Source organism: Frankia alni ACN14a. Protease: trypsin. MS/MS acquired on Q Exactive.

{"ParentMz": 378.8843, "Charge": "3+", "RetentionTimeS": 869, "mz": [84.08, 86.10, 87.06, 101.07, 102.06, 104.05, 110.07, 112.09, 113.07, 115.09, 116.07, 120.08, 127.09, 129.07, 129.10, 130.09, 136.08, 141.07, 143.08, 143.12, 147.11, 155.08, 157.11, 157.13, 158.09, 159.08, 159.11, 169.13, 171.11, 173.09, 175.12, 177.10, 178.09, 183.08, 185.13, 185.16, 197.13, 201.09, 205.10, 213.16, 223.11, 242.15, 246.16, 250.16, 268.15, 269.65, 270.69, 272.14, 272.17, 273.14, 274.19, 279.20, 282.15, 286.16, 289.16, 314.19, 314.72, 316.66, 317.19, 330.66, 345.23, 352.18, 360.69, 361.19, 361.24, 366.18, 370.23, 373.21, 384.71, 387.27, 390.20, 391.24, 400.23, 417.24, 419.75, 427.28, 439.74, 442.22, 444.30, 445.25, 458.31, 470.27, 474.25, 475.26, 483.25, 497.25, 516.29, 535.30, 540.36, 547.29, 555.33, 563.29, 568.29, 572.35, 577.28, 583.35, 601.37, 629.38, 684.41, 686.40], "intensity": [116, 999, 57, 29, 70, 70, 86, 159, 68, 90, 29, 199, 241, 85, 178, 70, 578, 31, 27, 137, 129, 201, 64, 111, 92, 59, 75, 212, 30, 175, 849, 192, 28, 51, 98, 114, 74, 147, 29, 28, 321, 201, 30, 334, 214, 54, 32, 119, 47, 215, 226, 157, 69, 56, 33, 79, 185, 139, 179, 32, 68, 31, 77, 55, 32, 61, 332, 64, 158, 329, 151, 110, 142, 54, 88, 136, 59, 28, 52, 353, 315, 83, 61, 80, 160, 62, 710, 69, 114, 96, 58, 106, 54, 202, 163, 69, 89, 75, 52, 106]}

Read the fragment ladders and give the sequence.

Charge 3+ and m/z 378.8843 put the neutral mass of the precursor at 1133.631 Da.

The y ladder begins at 19.018 (water plus a proton) and is read from the C-terminus:
y1 175.12: +156.10 = R
y2 274.19: +99.07 = V
y3 387.27: +113.08 = L/I
y4 458.31: +71.04 = A
y5 572.35: +114.04 = N
Last y -> MH+ (whole peptide): 562.29 = an open gap

b series read N-terminus first; origin at a proton (1.007):
b2 272.14: +271.13 = possibly D + R
b3 400.23: +128.09 = K
b4 563.29: +163.06 = Y

Reading, N- to C-terminus: [gap 271.13]KYNALVR (unresolved stretches are given as masses). L = Leu or Ile.

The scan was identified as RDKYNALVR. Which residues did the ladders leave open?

- RD: calculated 271.128, observed 271.13
Whole peptide: calculated 1133.631 Da, measured 1133.631.

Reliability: near certain
Peak annotations:
| m/z | ion |
|---|---|
| 84.08 | immonium K-NH3 |
| 86.10 | immonium L/I |
| 87.06 | immonium N |
| 112.09 | immonium R-NH3 |
| 136.08 | immonium Y |
| 157.11 | y_1-H2O |
| 158.09 | y_1-NH3 |
| 175.12 | y_1 |
| 272.14 | b_2 |
| 273.14 | b_4-H2O²⁺ |
| 274.19 | y_2 |
| 282.15 | b_4²⁺ |
| 330.66 | b_5-NH3²⁺ |
| 366.18 | b_6-NH3²⁺ |
| 373.21 | prec-NH3³⁺ |
| 387.27 | y_3 |
| 400.23 | b_3 |
| 458.31 | y_4 |
| 535.30 | a_4 |
| 555.33 | y_5-NH3 |
| 563.29 | b_4 |
| 572.35 | y_5 |